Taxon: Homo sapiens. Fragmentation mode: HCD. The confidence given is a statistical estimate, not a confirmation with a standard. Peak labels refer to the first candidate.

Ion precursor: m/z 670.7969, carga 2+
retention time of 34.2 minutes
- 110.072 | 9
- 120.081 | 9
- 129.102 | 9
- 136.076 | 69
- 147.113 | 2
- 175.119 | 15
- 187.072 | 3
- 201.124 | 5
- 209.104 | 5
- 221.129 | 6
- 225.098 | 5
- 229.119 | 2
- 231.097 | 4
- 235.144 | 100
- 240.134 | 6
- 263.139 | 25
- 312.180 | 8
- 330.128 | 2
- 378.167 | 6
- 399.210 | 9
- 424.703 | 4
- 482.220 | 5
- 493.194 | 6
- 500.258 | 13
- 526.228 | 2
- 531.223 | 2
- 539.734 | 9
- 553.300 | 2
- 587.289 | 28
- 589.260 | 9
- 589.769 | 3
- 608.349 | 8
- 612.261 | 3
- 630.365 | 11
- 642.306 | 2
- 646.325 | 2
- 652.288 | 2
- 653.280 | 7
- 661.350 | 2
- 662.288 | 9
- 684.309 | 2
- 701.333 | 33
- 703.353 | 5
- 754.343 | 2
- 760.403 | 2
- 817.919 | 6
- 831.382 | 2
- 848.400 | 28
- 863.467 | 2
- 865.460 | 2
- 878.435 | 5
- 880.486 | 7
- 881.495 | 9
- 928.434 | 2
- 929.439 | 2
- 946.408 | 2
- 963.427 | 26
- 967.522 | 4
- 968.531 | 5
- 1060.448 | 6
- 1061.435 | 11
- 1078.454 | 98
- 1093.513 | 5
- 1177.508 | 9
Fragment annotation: 110.07 H immonium, 120.08 F immonium, 136.08 Y immonium, 175.12 y1, 225.10 internal SH, 235.14 a2, 263.14 b2, 312.18 y2, 330.13 internal VDD, 378.17 b3, 399.21 y3, 424.70 y7^2, 482.22 y8^2, 493.19 b4, 500.26 y4, 531.22 y9-17^2, 539.73 y9^2, 587.29 y5, 589.26 y10^2, 662.29 precursor-17^2, 684.31 y6-17, 701.33 y6, 831.38 y7-17, 848.40 y7, 946.41 y8-17, 963.43 y8, 1060.45 y9-18, 1061.44 y9-17, 1078.45 y9
Suggested sequence: YVDDFNSTSHR
How sure: 99%
Chemical formula: C57H81N17O21
Monoisotopic mass: 1339.5793 Da
Precursor error: -0.0 ppm
Intensity explained: 78%
Bond coverage: 10 of 10
Protein match: Centrosomal protein 43 (CEP43, O95684)
Protein positions: 337-347
Protein's organism: Homo sapiens
Neutral mass: 1339.579 Da
Order not shown by the fragments: none